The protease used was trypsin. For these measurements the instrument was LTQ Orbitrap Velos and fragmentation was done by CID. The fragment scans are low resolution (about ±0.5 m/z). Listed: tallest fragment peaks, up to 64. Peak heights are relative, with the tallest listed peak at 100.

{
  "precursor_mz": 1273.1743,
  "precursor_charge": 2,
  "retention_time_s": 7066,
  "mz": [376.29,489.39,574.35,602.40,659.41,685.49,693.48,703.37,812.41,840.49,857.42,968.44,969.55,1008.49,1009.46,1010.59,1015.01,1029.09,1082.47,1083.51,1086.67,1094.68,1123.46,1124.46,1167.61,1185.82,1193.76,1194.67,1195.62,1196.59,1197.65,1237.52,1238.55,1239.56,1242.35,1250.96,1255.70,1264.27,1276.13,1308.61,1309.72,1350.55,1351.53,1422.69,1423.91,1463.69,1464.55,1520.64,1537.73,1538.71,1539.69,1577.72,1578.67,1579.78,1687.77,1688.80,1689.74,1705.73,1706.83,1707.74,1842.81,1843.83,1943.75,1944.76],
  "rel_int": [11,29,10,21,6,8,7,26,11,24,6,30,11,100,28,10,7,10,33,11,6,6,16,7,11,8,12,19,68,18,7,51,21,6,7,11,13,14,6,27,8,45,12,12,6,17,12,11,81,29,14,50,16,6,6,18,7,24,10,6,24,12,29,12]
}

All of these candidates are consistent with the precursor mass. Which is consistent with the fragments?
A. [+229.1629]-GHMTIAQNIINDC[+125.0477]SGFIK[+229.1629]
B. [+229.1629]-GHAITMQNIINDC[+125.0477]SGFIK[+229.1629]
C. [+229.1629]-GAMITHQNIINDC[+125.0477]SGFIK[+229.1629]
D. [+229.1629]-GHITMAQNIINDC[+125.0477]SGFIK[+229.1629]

C fits best. Per candidate, the matched b and y ions number 18 for A, 19 for B, 23 for C and 18 for D.

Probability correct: 99%
Peak annotations:
376.29 → y1
489.39 → y2
693.48 → y4
1008.49 → y6
1123.46 → y7
1237.52 → y8
1350.55 → y9
1463.69 → y10
1577.72 → y11
1705.73 → y12
1842.81 → y13
1094.68 → y16^2+
602.40 → b4
703.37 → b5
840.49 → b6
968.44 → b7
1082.47 → b8
1195.62 → b9
1308.61 → b10
1422.69 → b11
1537.73 → b12
1687.77 → y12-H2O
1688.80 → y12-NH3
685.49 → b5-H2O
1520.64 → b12-NH3
574.35 → a4
812.41 → a6
1167.61 → a9
1029.09 → y15^2+ or b16^2+
1264.27 → precursor-H2O^2+
969.55 → b7 13C
1009.46 → y6 13C
1083.51 → b8 13C
1124.46 → y7 13C
1196.59 → b9 13C
1238.55 → y8 13C
1309.72 → b10 13C
1351.53 → y9 13C
1464.55 → y10 13C
1538.71 → b12 13C
1578.67 → y11 13C
1689.74 → y12-NH3 13C
1706.83 → y12 13C
1843.83 → y13 13C